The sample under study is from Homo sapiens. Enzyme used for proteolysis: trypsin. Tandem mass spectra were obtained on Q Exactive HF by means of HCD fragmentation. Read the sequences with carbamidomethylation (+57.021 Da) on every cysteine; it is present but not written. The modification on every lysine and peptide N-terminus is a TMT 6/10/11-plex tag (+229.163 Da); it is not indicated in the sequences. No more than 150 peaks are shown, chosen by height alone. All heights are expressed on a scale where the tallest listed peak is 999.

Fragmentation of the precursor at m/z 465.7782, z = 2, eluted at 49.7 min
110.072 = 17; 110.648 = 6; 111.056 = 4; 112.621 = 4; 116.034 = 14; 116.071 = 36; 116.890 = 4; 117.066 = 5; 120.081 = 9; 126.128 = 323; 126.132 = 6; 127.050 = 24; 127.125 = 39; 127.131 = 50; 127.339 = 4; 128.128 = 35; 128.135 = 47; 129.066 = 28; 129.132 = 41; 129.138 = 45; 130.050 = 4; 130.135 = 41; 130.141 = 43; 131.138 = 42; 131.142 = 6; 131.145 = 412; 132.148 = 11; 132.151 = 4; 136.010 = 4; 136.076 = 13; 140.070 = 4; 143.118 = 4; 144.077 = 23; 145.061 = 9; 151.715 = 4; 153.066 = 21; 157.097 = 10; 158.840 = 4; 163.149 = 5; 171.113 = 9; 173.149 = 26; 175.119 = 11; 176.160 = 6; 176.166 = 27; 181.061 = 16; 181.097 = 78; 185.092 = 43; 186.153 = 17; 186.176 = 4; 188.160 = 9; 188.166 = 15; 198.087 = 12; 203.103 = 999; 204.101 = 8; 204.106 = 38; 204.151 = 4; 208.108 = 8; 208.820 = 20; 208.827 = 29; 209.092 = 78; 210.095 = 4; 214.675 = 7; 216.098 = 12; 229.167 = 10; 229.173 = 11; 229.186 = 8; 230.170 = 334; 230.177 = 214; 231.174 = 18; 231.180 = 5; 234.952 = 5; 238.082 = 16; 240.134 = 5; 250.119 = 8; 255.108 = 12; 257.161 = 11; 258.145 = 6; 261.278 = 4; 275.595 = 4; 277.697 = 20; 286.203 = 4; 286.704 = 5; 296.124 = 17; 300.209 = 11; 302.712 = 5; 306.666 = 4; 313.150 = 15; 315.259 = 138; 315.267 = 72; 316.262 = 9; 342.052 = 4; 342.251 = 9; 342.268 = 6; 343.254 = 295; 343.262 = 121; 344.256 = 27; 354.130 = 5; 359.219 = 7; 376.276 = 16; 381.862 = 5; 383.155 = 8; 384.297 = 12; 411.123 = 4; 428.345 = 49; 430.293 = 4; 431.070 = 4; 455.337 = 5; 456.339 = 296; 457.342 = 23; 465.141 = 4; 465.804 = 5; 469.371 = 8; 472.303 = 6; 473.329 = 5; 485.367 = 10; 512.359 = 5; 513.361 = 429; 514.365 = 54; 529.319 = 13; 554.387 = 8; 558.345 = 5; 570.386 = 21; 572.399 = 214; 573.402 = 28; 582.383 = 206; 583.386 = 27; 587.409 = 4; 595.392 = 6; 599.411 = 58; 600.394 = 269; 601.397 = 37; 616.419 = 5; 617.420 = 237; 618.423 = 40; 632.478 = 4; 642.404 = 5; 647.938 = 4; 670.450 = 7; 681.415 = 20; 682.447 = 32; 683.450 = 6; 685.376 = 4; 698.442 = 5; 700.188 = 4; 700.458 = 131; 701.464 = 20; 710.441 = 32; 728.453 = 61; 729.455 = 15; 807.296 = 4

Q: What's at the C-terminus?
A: That is serine (S).

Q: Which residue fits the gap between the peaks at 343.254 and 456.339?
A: The residue mass of leucine or isoleucine (L/I) is 113.084, which matches the gap of 113.085.

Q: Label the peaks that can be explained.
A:
203.103 y2 +PS
343.254 b1 +L
456.339 b2 +L
513.361 b3 +G
600.394 b4 +S
728.453 b5 +Q
185.092 y2-H2O
313.150 y3-H2O
582.383 b4-H2O
710.441 b5-H2O
315.259 a1
428.345 a2
485.367 a3
572.399 a4
700.458 a5
117.066 GS-CO internal
127.050 GS-H2O internal
143.118 LG-CO internal
145.061 GS internal
171.113 LG internal
198.087 SQ-H2O internal
216.098 SQ internal
240.134 LGS-H2O internal
258.145 LGS internal
230.170 whole tag
126.128 tag reporter
126.132 tag reporter
127.125 tag reporter
127.131 tag reporter
128.128 tag reporter
128.135 tag reporter
129.132 tag reporter
129.138 tag reporter
130.135 tag reporter
130.141 tag reporter
131.138 tag reporter
131.142 tag reporter
131.145 tag reporter
132.148 tag reporter+i
204.106 y2+i
231.174 whole tag+i
316.262 a1+i
344.256 b1+i
457.342 b2+i
514.365 b3+i
573.402 a4+i
583.386 b4-H2O+i
601.397 b4+i
701.464 a5+i
729.455 b5+i

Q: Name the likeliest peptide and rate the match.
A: LLGSQPS (0.98)

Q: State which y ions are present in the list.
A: y2.

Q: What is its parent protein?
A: Ubiquilin-1 (UBQLN1, Q9UMX0), residues 583 to 589 (not unique: other genes encoding it, 1).

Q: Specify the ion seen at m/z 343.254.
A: Peak m/z 343.254 -> b1: the first residue (L), charge 1+.